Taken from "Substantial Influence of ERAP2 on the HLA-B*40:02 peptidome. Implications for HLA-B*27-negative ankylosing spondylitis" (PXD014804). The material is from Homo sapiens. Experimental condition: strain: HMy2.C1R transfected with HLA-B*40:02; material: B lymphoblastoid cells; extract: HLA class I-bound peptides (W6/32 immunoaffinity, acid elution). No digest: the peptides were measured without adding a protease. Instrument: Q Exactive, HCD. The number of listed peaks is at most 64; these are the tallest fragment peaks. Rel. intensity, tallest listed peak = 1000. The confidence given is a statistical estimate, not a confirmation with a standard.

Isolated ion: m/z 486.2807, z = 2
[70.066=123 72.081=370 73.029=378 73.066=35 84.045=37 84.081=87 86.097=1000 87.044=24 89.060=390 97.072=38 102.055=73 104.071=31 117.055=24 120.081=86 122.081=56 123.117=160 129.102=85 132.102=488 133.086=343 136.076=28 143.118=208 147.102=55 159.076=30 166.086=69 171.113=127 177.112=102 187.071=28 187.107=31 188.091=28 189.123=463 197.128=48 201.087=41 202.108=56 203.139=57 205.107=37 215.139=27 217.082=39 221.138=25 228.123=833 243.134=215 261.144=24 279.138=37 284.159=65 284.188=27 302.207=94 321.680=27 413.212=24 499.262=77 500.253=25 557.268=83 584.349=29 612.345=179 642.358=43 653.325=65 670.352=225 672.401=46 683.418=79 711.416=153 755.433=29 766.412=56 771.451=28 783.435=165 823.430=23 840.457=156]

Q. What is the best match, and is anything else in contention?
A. KENQGILGL, 85%; KDAQNLIGI, 15%

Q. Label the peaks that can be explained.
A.
m/z 86.097: immonium L/I
m/z 132.102: y1
m/z 189.123: y2
m/z 670.352: b6
m/z 783.435: b7
m/z 840.457: b8
m/z 171.113: y2-H2O
m/z 302.207: y3
m/z 84.081: immonium K-NH3
m/z 557.268: b5
m/z 102.055: immonium E
m/z 653.325: b6-NH3
m/z 766.412: b7-NH3
m/z 642.358: a6
m/z 279.138: b5^2+
m/z 84.045: immonium E-H2O
m/z 413.212: internal NQGI
m/z 823.430: b8-NH3

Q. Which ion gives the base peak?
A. The ion at m/z 86.097 is immonium L/I, corresponding to the immonium ion of leucine or isoleucine.

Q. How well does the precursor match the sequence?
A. Theoretical m/z = 486.2796, thus error = +2.2 ppm.